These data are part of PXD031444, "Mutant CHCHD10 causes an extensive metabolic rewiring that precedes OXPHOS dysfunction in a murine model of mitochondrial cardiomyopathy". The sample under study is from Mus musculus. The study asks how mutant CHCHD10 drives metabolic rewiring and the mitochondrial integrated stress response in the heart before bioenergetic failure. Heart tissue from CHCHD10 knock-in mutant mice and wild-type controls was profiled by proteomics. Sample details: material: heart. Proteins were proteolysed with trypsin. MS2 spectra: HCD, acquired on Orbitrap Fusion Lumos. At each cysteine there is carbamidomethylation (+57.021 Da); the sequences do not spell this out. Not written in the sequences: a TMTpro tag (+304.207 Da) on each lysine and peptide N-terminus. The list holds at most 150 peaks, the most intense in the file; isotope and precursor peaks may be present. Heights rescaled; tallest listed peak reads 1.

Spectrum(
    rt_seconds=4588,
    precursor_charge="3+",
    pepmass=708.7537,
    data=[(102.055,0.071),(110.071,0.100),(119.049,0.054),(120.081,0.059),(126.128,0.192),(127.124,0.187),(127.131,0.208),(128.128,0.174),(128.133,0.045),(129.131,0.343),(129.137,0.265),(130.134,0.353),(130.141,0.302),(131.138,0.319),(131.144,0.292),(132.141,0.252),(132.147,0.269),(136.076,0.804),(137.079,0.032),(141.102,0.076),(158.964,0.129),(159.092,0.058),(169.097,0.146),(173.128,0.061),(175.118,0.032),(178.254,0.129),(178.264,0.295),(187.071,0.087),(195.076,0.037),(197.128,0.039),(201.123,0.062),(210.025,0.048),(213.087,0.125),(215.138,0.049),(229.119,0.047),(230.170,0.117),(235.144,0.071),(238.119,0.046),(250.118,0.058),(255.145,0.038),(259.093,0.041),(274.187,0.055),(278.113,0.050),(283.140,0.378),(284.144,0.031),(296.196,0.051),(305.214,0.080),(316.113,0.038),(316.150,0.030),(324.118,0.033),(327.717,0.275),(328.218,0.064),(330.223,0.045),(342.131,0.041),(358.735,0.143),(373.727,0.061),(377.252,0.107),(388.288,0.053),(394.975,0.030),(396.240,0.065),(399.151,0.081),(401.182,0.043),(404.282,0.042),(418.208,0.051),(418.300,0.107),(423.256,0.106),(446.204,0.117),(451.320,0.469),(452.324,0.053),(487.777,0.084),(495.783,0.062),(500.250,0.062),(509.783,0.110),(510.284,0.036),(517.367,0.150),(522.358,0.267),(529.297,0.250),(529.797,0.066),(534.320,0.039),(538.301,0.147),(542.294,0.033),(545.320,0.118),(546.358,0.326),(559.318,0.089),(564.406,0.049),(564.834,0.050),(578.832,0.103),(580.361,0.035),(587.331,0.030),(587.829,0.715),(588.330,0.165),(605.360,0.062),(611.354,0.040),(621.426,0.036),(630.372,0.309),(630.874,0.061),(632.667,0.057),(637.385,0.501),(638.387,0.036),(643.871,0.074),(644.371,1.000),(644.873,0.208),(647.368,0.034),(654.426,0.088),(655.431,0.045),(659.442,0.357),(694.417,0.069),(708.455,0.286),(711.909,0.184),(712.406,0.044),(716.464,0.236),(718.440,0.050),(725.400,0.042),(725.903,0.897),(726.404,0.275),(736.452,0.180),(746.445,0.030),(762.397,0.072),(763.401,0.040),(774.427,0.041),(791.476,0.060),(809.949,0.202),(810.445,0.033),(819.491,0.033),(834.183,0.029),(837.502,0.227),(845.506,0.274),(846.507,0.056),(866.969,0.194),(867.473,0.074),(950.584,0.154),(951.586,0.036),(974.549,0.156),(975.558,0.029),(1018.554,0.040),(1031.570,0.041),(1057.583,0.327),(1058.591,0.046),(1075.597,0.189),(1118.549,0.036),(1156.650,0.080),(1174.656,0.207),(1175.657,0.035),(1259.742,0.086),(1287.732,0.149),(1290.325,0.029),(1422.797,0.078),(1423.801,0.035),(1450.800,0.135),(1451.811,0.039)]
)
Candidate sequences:
1) IQIGEETVITVDAK (confidence 99%)
Calculated mass: 2123.2335 Da
Mass error: +2.7 ppm
Bonds covered: 13 of 13
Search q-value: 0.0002
Protein's organism: Mus musculus
Observed mass: 2123.239 Da
Order not fixed by the main ion series: none
Labelled peaks: 102.055 E immonium; 126.128 reporter; 127.124 reporter; 127.131 reporter; 128.128 reporter; 128.133 reporter; 129.131 reporter; 129.137 reporter; 130.134 reporter; 130.141 reporter; 131.138 reporter; 131.144 reporter; 132.141 reporter; 132.147 reporter; 305.214 tag ion; 316.113 internal-GEE; 316.150 internal-TVD; 418.300 b1; 451.320 y1; 452.324 y1 M+1; 522.358 y2; 546.358 b2; 637.385 y3; 638.387 y3 M+1; 659.442 b3; 716.464 b4; 718.440 y4-H2O; 736.452 y4; 819.491 y5-H2O; 837.502 y5; 845.506 b5; 846.507 b5 M+1; 950.584 y6; 951.586 y6 M+1; 974.549 b6; 975.558 b6 M+1; 1057.583 b7-H2O; 1058.591 b7-H2O M+1; 1075.597 b7; 1156.650 b8-H2O; 1174.656 b8; 1175.657 b8 M+1